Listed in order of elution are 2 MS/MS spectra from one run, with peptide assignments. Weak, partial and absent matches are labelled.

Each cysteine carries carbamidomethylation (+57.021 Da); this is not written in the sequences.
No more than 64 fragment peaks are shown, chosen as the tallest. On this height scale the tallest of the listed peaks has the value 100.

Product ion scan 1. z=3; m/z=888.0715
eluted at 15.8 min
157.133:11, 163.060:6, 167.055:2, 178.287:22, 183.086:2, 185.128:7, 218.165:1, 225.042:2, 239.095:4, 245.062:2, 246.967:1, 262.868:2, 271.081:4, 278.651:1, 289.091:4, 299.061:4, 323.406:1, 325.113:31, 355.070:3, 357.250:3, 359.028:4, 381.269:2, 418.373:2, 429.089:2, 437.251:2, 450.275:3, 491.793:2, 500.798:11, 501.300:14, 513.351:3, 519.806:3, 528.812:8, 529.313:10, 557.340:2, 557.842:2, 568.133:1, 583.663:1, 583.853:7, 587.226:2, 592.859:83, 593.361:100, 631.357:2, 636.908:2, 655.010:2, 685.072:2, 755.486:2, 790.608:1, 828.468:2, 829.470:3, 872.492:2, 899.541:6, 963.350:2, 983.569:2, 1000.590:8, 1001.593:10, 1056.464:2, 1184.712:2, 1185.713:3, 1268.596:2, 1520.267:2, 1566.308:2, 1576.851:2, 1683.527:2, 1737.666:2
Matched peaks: none
Putative IDs: none found

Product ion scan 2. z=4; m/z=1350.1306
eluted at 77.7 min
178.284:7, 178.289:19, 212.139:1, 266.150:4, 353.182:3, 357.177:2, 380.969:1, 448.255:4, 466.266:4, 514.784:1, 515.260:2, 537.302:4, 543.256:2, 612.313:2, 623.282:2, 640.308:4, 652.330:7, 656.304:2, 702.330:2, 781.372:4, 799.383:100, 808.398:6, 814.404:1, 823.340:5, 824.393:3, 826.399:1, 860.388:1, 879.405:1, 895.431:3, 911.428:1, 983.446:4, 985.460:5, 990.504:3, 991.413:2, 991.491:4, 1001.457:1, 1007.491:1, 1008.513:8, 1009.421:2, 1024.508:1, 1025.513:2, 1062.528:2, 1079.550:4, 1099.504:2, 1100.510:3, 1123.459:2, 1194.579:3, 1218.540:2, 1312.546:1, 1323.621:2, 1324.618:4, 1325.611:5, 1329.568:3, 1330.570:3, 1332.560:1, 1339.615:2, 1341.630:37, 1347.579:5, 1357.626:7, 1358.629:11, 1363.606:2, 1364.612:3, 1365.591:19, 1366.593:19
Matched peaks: none
Putative IDs: no peptide assigned

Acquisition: Taxonomy: Escherichia coli. Experimental condition: run type: fraction series; strain: K12; material: affinity pull-down eluate from cell lysate; genotype: SPA-tagged rpoB; treatment: anti-FLAG pull-down, bait RpoB; extract: sulfo-SDA crosslinked tryptic peptides, peptide size exclusion fraction; fraction: SEC fraction 11. Cleavage enzyme: trypsin. Measured on Orbitrap Fusion Lumos.